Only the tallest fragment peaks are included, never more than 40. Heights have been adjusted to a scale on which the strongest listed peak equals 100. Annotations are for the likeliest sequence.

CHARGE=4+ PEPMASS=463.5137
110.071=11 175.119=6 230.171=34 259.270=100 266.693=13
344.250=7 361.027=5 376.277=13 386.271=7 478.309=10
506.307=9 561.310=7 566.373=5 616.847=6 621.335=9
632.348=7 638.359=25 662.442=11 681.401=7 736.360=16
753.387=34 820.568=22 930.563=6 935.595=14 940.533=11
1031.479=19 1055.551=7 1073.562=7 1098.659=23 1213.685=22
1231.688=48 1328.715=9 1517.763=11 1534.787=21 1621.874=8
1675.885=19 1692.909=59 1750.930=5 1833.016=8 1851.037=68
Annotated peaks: 1851.04 -> precursor+; 230.17 -> tag ion; 753.39 -> b(4)+; 638.36 -> b(3)+; 1098.66 -> y(5)+; 820.57 -> y(3)+; 1213.69 -> y(6)+; 1031.48 -> b(6)+; 736.36 -> b(4)-NH3+; 935.60 -> y(4)+; 376.28 -> y(1)+; 110.07 -> imm(H); 1328.72 -> y(7)+; 621.34 -> b(3)-NH3+; 506.31 -> b(2)-NH3+; 386.27 -> b(1)+
Putative peptide: [TMT6plex]-RHDDYDSK[TMT6plex]K[TMT6plex]
How sure: confident
Not ruled out: none in contention
Modified residues: a TMT 6/10/11-plex tag on the N-terminus, a TMT 6/10/11-plex tag on K8 and a TMT 6/10/11-plex tag on K9
Elemental formula: C72[13C]12H134N19[15N]3O24
Calculated mass: 1850.0255 Da
Mass error: +0.1 ppm
Explained intensity: 46%
From protein: Spore coat protein G (cotG, P39801)
Protein positions: 171-179

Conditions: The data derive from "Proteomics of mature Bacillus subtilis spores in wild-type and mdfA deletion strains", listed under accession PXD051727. Sample origin: Bacillus subtilis PY79. Sample conditions: strain: PY79; material: mature spores; extract: high pH reversed-phase peptide fraction; fraction: 3. Enzyme used for proteolysis: trypsin. Instrument: Orbitrap Fusion.